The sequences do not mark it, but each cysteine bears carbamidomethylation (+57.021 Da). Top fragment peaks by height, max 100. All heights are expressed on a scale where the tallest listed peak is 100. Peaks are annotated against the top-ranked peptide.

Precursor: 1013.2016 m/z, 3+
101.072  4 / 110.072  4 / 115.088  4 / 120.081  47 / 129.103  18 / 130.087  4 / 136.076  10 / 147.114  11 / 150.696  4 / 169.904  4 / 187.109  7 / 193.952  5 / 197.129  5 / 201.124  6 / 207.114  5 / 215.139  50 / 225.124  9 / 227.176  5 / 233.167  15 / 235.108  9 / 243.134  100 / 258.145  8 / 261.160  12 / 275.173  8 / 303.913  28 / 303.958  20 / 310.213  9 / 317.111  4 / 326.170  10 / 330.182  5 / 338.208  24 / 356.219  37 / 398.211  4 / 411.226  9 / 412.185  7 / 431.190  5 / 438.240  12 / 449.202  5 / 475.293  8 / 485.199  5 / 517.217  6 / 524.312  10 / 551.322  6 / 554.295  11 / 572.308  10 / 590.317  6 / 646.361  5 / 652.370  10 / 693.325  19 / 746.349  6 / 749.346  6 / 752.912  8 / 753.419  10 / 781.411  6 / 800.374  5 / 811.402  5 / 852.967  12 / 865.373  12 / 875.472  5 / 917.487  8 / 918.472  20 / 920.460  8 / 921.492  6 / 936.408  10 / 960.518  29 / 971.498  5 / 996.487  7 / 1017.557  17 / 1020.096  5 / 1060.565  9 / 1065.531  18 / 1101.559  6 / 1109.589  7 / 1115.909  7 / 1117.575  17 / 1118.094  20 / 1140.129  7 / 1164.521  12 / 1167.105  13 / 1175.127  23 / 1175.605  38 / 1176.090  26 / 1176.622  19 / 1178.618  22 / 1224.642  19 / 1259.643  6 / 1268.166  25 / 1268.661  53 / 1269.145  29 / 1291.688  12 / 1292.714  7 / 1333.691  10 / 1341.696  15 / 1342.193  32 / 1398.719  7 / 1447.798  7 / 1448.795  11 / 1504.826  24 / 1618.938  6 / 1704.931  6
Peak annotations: 101.072 -> Q immonium | 110.072 -> H immonium | 120.081 -> F immonium | 129.103 -> y1-H2O | 130.087 -> y1-NH3 | 136.076 -> Y immonium | 147.114 -> y1 | 187.109 -> SV internal | 201.124 -> SI internal | 207.114 -> FS-CO internal | 215.139 -> a2 | 225.124 -> b2-H2O | 227.176 -> LL internal | 233.167 -> LF-CO internal | 235.108 -> FS internal | 243.134 -> b2 | 258.145 -> y2-NH3 | 261.160 -> LF internal | 275.173 -> y2 | 317.111 -> DNS internal | 338.208 -> b3-H2O | 356.219 -> b3 | 438.240 -> y3 | 449.202 -> FSVD internal | 551.322 -> y4 | 572.308 -> b5-H2O | 590.317 -> b5 | 646.361 -> y10(2+) | 652.370 -> y5 | 752.912 -> y13(2+) | 753.419 -> y13(2+) 13C | 781.411 -> y6 | 852.967 -> y15(2+) | 918.472 -> b8 | 960.518 -> y17(2+) | 1060.565 -> y19(2+) | 1065.531 -> y8 | 1101.559 -> b10-NH3 | 1117.575 -> y20(2+) | 1175.127 -> y21(2+) | 1178.618 -> y9 | 1224.642 -> y22(2+) | 1259.643 -> y23-NH3(2+) | 1268.166 -> y23(2+) | 1268.661 -> y23(2+) 13C | 1291.688 -> y10 | 1341.696 -> y24(2+) | 1342.193 -> y24(2+) 13C | 1447.798 -> y12 | 1448.795 -> y12 13C | 1504.826 -> y13 | 1704.931 -> y15
Candidate sequences:
* ELLFSVDNSISQSIGGVILFHETLYQK, 0.99
Modifications: none
Theoretical neutral mass: 3036.5808 Da
Intensity explained: 63%
Backbone bonds with an ion: 20 of 26
Source protein: Fructose-bisphosphate aldolase B (Aldob, Q91Y97)
Location: 61-87
Taxon: Mus musculus
Precursor neutral mass: 3036.583 Da
Residues the ladder does not order: E1-L2, S9-I10, S11-Q12, S13-I14, G16-V17, F20-H21

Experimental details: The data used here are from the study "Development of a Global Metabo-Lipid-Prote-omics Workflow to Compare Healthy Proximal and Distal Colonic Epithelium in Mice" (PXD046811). Origin (species): Mus musculus. Recorded for this sample: genotype: wild type; health: healthy. Digested with trypsin. The measurements used Q Exactive HF-X as the mass spectrometer and HCD for fragmentation.